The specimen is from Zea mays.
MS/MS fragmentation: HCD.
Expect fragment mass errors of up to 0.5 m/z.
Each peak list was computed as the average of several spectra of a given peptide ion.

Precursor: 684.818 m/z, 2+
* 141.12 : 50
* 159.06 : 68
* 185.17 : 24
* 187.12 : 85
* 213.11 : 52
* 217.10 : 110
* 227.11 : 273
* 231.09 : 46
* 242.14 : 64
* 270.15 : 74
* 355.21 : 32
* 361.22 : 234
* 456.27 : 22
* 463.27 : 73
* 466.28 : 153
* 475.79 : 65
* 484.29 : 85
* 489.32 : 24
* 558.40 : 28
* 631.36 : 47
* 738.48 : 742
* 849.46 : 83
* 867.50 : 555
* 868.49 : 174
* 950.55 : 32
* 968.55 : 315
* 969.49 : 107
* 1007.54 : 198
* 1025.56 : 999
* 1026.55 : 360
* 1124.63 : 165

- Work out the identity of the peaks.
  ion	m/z
y3 +GER	361.22
y6 +YLT	738.48
y7 +E	867.50
y8 +T	968.55
y9 +G	1025.56
y10 +V	1124.63
b6	631.36
y5-NH3	558.40
y7-H2O	849.46
y8-H2O	950.55
y8-H2O++	475.79
y9-H2O	1007.54
b2-H2O	227.11
b5-H2O	484.29
a2	217.10
y7 isotope	868.49
y8 isotope	969.49
y9 isotope	1026.55

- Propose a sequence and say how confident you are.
  #1 EDVGTEYLTGER (confidence 99%)

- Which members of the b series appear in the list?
  b6.

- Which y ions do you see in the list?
  y3, y6, y7, y8, y9 and y10.

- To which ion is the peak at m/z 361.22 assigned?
  At m/z 361.22 the ion is y3, which denotes the last 3 residues (GER), charge 1+.

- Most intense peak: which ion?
  m/z 1025.56 is assigned as y9, that is, the last 9 residues (GTEYLTGER), charge 1+.